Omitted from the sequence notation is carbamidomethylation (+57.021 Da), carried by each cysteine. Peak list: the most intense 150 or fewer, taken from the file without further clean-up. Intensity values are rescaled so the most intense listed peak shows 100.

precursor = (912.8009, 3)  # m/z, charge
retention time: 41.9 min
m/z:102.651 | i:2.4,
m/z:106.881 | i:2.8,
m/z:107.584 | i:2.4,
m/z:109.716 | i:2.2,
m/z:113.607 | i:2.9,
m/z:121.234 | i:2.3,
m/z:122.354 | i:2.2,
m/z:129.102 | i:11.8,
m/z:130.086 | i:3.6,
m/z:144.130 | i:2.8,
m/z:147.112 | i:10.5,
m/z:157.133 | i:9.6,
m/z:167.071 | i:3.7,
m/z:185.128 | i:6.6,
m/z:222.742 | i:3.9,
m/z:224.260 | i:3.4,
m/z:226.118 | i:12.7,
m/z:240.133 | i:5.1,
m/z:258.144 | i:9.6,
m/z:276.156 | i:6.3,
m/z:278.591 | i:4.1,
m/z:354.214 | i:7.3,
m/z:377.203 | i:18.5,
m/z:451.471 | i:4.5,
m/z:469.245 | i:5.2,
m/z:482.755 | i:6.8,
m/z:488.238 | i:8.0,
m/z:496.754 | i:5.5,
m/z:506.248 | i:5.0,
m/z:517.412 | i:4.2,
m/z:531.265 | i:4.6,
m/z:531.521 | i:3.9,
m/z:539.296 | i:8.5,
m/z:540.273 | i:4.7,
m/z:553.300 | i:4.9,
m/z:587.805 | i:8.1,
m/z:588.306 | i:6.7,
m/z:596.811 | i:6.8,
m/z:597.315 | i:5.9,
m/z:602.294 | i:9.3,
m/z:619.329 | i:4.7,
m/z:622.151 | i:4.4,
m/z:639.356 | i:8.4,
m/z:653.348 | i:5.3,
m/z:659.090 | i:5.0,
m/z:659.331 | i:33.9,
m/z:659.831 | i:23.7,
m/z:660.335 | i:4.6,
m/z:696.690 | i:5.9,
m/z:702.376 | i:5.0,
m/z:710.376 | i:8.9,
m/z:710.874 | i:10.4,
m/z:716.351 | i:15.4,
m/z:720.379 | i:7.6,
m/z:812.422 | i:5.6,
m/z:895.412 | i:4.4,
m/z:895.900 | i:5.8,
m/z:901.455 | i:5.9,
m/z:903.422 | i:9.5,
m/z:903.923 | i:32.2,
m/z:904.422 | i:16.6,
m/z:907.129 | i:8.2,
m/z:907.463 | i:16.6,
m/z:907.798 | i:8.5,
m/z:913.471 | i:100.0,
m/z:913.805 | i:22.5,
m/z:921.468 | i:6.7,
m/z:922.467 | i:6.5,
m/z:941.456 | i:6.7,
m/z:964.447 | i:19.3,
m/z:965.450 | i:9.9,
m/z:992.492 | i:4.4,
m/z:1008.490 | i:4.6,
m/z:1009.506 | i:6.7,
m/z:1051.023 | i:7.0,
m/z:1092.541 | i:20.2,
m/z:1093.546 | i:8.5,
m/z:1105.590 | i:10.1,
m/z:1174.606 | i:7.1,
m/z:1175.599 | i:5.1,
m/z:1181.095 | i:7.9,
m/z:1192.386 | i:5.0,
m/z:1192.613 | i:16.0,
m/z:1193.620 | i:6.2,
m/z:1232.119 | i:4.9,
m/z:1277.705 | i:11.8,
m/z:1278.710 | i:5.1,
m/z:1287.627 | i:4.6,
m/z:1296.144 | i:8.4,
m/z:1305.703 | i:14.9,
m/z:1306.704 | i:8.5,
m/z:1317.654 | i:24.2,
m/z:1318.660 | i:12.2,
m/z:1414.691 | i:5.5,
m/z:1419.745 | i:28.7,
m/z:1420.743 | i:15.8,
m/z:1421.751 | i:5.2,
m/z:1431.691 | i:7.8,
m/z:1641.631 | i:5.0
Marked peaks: {"147.112": "y1 +K", "702.376": "y6", "1317.654": "y12", "659.331": "y12^2+", "1431.691": "y13 +N", "716.351": "y13^2+", "539.296": "b8^2+", "1305.703": "b10 +LD", "653.348": "b10^2+", "1419.745": "b11 +N", "710.376": "b11^2+", "129.102": "y1-H2O", "130.086": "y1-NH3", "1414.691": "y13-NH3", "903.422": "y16-NH3^2+", "1009.506": "b17-NH3^2+", "1277.705": "a10", "907.129": "p-NH3^3+", "659.831": "y12^2+ 13C", "660.335": "y12^2+ 13C2", "710.874": "b11^2+ 13C", "907.463": "p-NH3^3+ 13C", "907.798": "p-NH3^3+ 13C2", "1278.710": "a10 13C", "1306.704": "b10 13C", "1318.660": "y12 13C", "1420.743": "b11 13C", "1421.751": "b11 13C2"}
Ranked matches:
1) RLRPIYDYLDNGNNKMAIQQADK (0.50)
2) RLRPIYDYDLNGNNKMAIQQADK (0.05)
3) something else (0.45)
The order of two neighbouring residues is in doubt.
Observed mass: 2735.381 Da

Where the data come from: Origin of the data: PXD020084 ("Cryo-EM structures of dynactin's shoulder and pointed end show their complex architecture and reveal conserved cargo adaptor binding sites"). Sample from Homo sapiens. Structural study of the dynactin complex combining cryo-EM with crosslinking mass spectrometry to build models of the shoulder and pointed end. Purified dynactin was crosslinked with BS3, digested, and crosslinked peptides were enriched by strong cation exchange and size exclusion chromatography fractionation before LC-MS/MS; crosslinks support subunit assignment. Conditions of this sample: run type: fraction series; material: purified dynactin complex from brain; treatment: BS3 crosslinking; dose: 1.5 mM BS3; time: 2 hours crosslinking at 4 °C; extract: strong cation exchange crosslink enrichment; fraction: SCX fractions 22-23. Digestion protease: trypsin. Acquisition instrument: Orbitrap Fusion Lumos.